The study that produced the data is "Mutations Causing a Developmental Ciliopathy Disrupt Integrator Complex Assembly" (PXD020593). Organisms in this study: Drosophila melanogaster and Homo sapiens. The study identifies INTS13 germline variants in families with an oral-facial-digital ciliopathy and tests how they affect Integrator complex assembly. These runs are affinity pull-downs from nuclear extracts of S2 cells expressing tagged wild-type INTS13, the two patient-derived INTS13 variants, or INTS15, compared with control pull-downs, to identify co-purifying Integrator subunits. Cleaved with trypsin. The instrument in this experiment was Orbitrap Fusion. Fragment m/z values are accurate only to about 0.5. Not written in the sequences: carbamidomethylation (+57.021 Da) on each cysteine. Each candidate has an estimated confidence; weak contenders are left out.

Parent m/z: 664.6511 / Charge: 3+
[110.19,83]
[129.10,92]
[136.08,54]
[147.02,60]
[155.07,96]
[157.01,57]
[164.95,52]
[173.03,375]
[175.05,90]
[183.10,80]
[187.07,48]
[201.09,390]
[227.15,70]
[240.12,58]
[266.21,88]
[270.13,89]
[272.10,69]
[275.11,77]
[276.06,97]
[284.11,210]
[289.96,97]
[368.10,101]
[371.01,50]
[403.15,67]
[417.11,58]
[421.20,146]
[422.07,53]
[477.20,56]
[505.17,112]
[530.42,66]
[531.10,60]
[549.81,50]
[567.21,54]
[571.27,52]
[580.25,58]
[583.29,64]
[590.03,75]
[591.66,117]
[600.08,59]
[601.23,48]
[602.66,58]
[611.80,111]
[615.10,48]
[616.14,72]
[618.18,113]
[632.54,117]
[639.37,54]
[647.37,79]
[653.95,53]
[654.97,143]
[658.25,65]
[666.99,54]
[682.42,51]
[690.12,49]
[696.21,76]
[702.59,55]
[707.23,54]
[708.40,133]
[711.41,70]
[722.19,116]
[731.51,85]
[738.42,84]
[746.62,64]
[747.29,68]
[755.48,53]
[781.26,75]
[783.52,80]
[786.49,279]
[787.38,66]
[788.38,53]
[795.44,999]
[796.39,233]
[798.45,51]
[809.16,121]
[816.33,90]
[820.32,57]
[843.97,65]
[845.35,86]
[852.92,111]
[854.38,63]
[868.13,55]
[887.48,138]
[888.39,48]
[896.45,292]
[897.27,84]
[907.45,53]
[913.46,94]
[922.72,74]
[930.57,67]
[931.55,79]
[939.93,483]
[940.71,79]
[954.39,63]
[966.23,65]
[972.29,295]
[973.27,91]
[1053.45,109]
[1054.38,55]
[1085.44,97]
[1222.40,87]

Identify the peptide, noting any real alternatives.
LSSDPAAQHIYICDHHK
Match confidence: secure, 99%

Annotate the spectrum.
- 129.10: y(1)-18
- 136.08: Imm-Y
- 147.02: y(1)
- 173.03: a(2)
- 183.10: b(2)-18
- 201.09: b(2)
- 270.13: b(3)-18
- 284.11: y(2)
- 421.20: y(3)
- 422.07: y(3) isotope
- 571.27: b(6)
- 611.80: y(9)^2
- 696.21: y(5)
- 711.41: y(11)^2
- 786.49: b(14)^2 or y(13)-18^2
- 795.44: y(13)^2
- 852.92: y(14)^2
- 887.48: y(15)-18^2
- 896.45: y(15)^2
- 907.45: b(9)
- 939.93: y(16)^2
- 954.39: y(7)-18
- 972.29: y(7)
- 973.27: y(7) isotope
- 1085.44: y(8)
- 1222.40: y(9)

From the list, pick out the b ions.
b2, b6 and b9.